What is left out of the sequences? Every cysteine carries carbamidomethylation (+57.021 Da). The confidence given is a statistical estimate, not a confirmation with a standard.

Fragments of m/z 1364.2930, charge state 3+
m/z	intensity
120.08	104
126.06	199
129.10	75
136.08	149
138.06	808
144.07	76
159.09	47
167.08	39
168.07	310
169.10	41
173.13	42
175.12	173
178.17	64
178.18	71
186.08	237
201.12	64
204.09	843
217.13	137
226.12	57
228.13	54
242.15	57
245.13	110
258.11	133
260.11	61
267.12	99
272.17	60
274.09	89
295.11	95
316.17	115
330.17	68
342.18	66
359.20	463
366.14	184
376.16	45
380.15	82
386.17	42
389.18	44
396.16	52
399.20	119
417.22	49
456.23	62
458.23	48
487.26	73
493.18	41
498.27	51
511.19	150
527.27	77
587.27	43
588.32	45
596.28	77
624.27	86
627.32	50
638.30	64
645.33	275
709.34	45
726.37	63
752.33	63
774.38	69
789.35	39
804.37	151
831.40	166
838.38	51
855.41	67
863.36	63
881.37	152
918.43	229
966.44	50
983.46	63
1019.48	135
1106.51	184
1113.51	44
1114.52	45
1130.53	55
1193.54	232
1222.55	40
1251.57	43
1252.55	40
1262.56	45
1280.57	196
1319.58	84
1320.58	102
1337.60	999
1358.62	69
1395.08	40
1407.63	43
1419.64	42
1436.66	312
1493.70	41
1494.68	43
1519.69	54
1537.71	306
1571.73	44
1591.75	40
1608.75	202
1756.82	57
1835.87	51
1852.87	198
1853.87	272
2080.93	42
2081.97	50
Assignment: MYTDIQEPMLNAAQEQFGGNPFATVGSSSTSGEGTQPSR (confidence 0.99)
Molecular formula: C172H264N48O64S2
Monoisotopic mass: 4089.8320 Da
Precursor mass error: +6.1 ppm
Explained intensity: 61%
Backbone bonds with an ion: 25 of 38
Taxon: Mus musculus
Interpreted peaks: 120.08 immonium F, 136.08 immonium Y, 173.13 int. TV-CO, 175.12 y1, 201.12 int. TV, 217.13 int. PF-CO, 226.12 int. QP, 228.13 int. LN, 242.15 int. IQ, 245.13 int. PF, 258.11 int. QE, 267.12 a2, 295.11 b2, 316.17 int. PFA, 330.17 int. TDI, 342.18 y3-NH3, 359.20 y3, 376.16 int. FGGN, 380.15 int. YTD, 386.17 int. QEQ, 396.16 b3, 417.22 int. PFAT, 456.23 int. PMLN, 458.23 int. TDIQ, 487.26 y4, 493.18 b4-H2O, 511.19 b4, 527.27 int. PMLNA, 596.28 a5, 624.27 b5, 627.32 y6-H2O, 645.33 y6, 752.33 b6, 774.38 y7, 831.40 y8, 863.36 b7-H2O, 881.37 b7, 918.43 y9, 1019.48 y10, 1106.51 y11, 1114.52 y23^2+, 1193.54 y12, 1222.55 b10, 1262.56 y13-H2O, 1280.57 y13, 1319.58 b11-NH3, 1320.58 b11-NH3 isotope, 1337.60 y14, 1358.62 precursor-NH3^3+, 1407.63 b12, 1419.64 y15-NH3, 1436.66 y15, 1537.71 y16, 1608.75 y17, 1852.87 y19, 1853.87 y19 isotope

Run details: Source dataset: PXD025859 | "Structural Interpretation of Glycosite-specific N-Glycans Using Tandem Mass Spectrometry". Recorded for this sample: organism: Mus musculus; material: brain; treatment: untreated; extract: MAX glycopeptide enrichment. The digestion used trypsin. Spectra from Orbitrap Fusion Lumos, fragmentation method HCD.